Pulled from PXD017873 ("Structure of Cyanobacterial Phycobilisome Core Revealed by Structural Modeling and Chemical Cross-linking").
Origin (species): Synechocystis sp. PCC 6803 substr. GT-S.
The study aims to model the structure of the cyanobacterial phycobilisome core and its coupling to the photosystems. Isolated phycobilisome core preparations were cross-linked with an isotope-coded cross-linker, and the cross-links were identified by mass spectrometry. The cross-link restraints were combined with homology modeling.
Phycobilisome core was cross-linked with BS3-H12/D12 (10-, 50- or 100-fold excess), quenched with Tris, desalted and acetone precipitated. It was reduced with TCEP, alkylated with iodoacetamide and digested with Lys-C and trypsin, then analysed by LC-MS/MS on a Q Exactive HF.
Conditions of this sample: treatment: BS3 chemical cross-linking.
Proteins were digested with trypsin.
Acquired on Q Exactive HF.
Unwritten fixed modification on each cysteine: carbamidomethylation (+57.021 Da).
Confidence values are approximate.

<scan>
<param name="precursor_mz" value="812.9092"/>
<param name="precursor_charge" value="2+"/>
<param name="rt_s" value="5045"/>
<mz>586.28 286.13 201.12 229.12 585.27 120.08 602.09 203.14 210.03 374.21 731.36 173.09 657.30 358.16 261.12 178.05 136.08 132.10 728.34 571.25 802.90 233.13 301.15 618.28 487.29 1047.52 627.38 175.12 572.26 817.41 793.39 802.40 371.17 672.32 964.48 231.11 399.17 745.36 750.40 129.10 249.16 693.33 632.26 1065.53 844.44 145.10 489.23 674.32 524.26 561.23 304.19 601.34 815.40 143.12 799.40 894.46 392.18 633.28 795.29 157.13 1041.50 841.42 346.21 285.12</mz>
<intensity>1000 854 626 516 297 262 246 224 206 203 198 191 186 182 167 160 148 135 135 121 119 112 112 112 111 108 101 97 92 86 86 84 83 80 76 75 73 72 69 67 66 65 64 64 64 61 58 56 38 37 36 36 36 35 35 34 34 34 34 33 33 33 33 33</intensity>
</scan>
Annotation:
- 132.10: y1 +L
- 203.14: y2 +A
- 304.19: y3 +T
- 894.46: y8
- 229.12: b2 +DL
- 358.16: b3 +E
- 618.28: b5 +PY
- 731.36: b6 +I
- 844.44: b7 +I
- 201.12: a2
- 374.21: internal PYI
- 487.29: internal PYII
- 120.08: immonium F
- 136.08: immonium Y
Suggested sequence: DLEPYIINSEFTAL [0.99]
PTMs: none
Formula: C75H113N15O25
Calculated mass: 1623.8032 Da
Specificity: one end was not made by the enzyme
Order taken from the database: D1-L2, P4-Y5, N8-F11